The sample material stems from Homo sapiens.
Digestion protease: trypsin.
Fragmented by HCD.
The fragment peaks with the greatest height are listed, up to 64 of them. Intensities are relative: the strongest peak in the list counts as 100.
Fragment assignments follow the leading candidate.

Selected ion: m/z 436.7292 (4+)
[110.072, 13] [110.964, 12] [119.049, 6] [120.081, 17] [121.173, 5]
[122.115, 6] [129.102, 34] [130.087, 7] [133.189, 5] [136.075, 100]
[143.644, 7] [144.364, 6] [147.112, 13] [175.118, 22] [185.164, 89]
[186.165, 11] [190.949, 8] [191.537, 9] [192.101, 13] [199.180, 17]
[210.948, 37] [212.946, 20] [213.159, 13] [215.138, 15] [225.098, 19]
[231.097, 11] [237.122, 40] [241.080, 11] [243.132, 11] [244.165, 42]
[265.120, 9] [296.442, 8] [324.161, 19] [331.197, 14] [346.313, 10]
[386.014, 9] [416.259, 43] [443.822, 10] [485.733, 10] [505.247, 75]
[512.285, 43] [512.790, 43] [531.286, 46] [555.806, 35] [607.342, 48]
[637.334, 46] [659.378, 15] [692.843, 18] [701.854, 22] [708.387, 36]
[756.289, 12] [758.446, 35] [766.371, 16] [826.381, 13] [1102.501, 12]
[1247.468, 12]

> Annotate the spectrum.
- immonium H, 110.072
- immonium Y, 136.075
- y1, 175.118
- a2, 185.164
- a2 iso1, 186.165
- b2, 213.159
- internal-LE-CO, 215.138
- internal-SH, 225.098
- internal-LE, 243.132
- y3, 416.259
- y8^2, 512.285
- y8^2 iso1, 512.790
- y4, 531.286
- y9^2, 555.806
- y10^2, 637.334
- y5, 659.378
- y11-H2O^2, 692.843
- y11^2, 701.854
- y6, 758.446
- y12^2, 766.371

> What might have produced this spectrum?
VLEEYSHQVKDLQR
Match confidence: 0.99

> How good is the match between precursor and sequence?
Error in ppm: -4.3 (calculated m/z 436.7311).